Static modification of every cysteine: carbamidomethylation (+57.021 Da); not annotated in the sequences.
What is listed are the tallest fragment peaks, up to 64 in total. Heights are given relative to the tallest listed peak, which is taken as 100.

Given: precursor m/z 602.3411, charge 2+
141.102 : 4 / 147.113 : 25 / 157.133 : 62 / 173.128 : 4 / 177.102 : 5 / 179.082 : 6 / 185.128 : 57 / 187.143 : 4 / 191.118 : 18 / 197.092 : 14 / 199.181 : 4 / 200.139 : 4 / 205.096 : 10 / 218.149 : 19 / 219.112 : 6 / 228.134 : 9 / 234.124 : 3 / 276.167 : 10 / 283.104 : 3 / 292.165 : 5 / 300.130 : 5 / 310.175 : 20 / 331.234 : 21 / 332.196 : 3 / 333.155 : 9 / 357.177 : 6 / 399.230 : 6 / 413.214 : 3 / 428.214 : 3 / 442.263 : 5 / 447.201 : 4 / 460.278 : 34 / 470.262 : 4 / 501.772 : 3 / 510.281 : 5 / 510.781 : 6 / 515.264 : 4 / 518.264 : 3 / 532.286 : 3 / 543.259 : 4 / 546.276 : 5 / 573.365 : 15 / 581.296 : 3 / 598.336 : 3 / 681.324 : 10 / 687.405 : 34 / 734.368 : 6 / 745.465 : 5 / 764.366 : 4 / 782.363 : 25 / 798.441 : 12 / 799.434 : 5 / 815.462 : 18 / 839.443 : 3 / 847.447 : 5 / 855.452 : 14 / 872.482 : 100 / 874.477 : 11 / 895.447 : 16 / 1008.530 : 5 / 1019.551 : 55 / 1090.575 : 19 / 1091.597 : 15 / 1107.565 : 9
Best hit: LAFGQNIELAK
Est. probability: 99%
Runners-up: n/a
Calculated mass: 1202.6659 Da | Precursor error: +1.4 ppm | Matched intensity: 68% | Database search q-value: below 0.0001 | From protein: Mechanosensitive ion channel MscS domain-containing protein (B9G79_08825, A0A1Z3N862) | Precursor neutral mass: 1202.668 Da | Order not fixed by the main ion series: L1-A2
Interpreted peaks:
y1	147.113
a2	157.133
int(FG-CO)	177.102
b2	185.128
int(AF-CO)	191.118
y2-H2O	200.139
int(FG)	205.096
y2	218.149
int(AF)	219.112
int(NI)	228.134
int(GQN)	300.130
y3	331.234
b3	332.196
int(FGQ)	333.155
int(NIE)	357.177
y7-H2O^2	399.230
int(GQNI)	413.214
y4-H2O	442.263
int(FGQN)	447.201
y4	460.278
int(NIEL)	470.262
y9-NH3^2	501.772
y9^2	510.281
y9^2 iso1	510.781
y5	573.365
y6	687.405
y7-NH3	798.441
y7	815.462
y8	872.482
y9	1019.551

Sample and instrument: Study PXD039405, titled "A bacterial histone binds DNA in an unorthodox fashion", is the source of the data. Experimental condition: organism: Bdellovibrio bacteriovorus; material: cells; extract: whole cell extract; method: Q Exactive, HCD, 120 min gradient. Cleavage enzyme: trypsin. The peptide ions were fragmented by HCD.